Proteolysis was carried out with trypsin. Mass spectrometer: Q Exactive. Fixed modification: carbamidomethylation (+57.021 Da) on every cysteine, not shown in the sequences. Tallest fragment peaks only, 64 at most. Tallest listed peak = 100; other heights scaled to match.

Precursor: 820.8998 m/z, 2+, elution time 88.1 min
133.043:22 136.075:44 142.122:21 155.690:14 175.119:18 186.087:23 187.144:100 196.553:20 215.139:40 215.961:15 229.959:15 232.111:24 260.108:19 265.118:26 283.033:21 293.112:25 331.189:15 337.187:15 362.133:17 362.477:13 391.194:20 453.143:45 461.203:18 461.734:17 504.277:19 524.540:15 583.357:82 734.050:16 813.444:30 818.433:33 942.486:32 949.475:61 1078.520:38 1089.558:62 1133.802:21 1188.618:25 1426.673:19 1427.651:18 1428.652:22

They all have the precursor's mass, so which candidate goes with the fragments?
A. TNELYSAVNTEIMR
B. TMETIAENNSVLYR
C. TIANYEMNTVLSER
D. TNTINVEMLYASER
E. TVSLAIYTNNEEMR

Answer C: TIANYEMNTVLSER. b and y ions with a match: 1 for A, 2 for B, 8 for C, 2 for D and 1 for E.

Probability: 0.99
Ions assigned: 175.119 = y1, 391.194 = y3, 504.277 = y4, 818.433 = y7, 949.475 = y8, 1078.520 = y9, 1426.673 = y12, 215.139 = b2, 187.144 = a2, 136.075 = imm(Y)